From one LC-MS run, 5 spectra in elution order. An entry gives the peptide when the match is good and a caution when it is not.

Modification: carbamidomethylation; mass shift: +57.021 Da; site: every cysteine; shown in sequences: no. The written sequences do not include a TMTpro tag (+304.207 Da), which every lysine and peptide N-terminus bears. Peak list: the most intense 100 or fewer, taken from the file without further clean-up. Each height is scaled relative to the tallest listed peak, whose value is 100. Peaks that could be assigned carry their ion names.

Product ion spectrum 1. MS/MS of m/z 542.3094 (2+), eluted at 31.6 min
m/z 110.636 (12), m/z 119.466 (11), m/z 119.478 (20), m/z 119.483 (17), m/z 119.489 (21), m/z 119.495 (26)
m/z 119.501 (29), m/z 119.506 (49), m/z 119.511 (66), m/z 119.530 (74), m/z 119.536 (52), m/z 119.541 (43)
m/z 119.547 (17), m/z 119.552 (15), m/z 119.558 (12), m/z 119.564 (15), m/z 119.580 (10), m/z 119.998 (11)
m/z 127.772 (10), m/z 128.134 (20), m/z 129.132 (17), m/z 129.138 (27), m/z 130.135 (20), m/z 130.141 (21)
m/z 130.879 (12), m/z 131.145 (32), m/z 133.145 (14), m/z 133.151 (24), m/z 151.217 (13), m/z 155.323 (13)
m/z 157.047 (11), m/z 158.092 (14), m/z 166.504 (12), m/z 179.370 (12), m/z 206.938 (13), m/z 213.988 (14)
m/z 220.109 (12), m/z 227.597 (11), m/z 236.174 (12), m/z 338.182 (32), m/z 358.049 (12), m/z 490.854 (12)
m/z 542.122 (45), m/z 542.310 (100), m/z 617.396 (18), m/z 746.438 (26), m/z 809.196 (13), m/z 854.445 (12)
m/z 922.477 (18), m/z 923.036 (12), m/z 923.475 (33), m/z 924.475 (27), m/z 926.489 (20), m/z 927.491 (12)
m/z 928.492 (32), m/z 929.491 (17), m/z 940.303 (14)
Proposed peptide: no reliable match

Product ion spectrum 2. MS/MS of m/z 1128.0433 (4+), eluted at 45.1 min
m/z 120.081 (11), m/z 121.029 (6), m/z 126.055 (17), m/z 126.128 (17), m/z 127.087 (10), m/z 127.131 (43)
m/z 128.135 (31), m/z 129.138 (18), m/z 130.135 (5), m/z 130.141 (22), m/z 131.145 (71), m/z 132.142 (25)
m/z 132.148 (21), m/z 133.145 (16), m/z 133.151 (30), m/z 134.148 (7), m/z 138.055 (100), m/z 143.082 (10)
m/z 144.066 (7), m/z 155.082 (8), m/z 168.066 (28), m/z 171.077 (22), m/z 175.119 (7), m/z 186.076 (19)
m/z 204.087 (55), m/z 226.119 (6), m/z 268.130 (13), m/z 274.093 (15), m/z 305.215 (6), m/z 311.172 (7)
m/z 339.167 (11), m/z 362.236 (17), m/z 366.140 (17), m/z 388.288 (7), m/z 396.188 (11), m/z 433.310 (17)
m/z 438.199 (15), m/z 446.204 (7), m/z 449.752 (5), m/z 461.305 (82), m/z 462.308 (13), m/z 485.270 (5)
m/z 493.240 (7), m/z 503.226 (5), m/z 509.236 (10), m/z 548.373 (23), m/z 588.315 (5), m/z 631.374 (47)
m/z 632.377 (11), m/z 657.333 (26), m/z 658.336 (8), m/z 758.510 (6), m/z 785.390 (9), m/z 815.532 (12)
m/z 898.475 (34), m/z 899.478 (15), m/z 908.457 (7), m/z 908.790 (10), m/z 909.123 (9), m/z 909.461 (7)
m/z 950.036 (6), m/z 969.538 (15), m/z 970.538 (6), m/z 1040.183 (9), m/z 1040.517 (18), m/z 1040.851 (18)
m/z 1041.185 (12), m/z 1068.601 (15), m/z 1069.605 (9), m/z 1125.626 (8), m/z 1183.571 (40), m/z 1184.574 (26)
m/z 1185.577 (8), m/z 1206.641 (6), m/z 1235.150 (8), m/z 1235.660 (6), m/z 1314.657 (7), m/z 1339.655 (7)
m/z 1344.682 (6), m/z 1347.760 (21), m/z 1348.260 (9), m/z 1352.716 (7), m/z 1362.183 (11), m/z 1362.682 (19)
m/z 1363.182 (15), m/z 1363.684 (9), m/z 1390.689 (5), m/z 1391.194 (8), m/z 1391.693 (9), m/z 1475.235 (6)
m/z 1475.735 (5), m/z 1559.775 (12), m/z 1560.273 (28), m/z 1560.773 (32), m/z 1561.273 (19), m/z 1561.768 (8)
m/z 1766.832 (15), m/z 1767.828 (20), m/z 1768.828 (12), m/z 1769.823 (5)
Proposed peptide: none found

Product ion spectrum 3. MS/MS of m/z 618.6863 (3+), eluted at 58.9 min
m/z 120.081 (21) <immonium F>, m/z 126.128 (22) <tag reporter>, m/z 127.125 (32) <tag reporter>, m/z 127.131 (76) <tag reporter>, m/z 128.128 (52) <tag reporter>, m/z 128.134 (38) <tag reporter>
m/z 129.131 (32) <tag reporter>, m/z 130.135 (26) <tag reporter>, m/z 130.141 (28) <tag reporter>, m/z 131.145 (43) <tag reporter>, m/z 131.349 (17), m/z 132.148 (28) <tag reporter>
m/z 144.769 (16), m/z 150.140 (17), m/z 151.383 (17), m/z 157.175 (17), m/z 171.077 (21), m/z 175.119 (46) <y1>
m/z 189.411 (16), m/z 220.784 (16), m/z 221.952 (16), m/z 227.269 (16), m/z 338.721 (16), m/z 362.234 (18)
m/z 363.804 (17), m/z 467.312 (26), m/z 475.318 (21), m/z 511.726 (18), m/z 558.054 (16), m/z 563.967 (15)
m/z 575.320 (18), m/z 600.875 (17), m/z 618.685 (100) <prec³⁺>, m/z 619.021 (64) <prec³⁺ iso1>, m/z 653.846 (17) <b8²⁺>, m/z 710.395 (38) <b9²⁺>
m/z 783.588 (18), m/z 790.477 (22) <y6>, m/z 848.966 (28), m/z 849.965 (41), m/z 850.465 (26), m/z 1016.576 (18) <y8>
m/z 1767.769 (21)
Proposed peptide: EFTRPEEIIFLR
Confidence: medium
Other contenders: -

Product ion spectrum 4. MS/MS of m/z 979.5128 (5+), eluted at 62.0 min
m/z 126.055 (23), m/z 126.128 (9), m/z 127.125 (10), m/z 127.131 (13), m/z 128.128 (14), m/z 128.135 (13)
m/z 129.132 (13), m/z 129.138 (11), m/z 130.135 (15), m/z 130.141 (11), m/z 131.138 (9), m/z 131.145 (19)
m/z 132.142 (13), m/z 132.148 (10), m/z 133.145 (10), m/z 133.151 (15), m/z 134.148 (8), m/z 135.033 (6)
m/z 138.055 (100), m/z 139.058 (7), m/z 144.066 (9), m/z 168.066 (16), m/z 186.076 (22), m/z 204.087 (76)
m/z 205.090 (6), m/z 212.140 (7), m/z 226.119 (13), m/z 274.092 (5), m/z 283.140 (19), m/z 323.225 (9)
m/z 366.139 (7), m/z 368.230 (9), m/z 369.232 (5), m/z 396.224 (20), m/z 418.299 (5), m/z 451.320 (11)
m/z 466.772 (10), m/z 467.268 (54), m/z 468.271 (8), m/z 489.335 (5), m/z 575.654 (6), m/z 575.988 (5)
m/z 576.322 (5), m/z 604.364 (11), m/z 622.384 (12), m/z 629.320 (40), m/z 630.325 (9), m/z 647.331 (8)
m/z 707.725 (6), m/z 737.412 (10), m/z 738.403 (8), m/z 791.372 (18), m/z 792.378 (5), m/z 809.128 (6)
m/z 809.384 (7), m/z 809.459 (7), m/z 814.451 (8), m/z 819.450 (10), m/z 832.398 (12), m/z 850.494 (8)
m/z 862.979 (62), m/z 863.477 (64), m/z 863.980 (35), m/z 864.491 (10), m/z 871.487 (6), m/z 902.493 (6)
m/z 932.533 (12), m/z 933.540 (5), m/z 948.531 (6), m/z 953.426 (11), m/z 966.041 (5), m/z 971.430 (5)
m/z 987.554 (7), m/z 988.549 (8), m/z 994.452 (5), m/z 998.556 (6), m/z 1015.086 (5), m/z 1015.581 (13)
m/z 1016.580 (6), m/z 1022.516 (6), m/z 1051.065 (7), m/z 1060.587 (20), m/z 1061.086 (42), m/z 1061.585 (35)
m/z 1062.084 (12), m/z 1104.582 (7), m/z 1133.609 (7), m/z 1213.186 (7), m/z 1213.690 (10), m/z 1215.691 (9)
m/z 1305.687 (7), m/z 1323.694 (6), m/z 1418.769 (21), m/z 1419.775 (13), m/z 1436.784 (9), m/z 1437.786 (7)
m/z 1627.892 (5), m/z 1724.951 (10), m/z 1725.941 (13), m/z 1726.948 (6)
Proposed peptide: not identified

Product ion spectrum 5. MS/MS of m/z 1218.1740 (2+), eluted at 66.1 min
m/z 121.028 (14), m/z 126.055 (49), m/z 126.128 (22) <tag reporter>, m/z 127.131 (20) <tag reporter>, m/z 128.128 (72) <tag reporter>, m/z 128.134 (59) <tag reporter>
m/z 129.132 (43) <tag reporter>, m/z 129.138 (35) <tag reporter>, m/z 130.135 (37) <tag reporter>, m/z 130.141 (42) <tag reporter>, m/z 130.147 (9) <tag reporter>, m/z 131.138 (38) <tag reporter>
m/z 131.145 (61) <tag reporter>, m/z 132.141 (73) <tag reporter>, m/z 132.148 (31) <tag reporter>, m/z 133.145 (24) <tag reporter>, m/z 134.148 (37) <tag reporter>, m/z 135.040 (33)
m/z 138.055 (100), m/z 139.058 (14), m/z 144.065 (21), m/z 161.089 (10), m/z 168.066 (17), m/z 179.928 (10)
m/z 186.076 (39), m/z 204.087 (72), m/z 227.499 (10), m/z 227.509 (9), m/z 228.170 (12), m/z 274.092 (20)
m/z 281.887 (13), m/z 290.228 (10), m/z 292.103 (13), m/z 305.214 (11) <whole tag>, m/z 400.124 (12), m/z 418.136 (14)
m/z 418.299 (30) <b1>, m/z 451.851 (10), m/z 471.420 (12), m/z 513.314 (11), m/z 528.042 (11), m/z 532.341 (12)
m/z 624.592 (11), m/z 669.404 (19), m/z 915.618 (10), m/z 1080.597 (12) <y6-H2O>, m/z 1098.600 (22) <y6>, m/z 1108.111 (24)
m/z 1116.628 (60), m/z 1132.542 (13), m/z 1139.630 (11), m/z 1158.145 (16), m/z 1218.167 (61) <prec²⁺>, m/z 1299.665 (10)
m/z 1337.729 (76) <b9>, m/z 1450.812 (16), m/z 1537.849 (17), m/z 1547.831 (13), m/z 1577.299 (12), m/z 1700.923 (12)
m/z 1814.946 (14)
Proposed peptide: LRTYAAIEDEYVQQK
Confidence: very low
Other contenders: -

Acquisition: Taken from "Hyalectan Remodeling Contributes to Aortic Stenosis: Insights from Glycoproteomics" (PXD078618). The specimen is from Homo sapiens. The sample: material: aortic valve leaflet; extract: guanidine HCl extract, glycopeptide enriched (HILIC-Z); multiplexed groups: control valve, noncalcified and calcified regions of diseased valve, pooled reference. Cleavage enzyme: trypsin. The mass spectrometer used was Orbitrap Ascend, with HCD as the fragmentation method.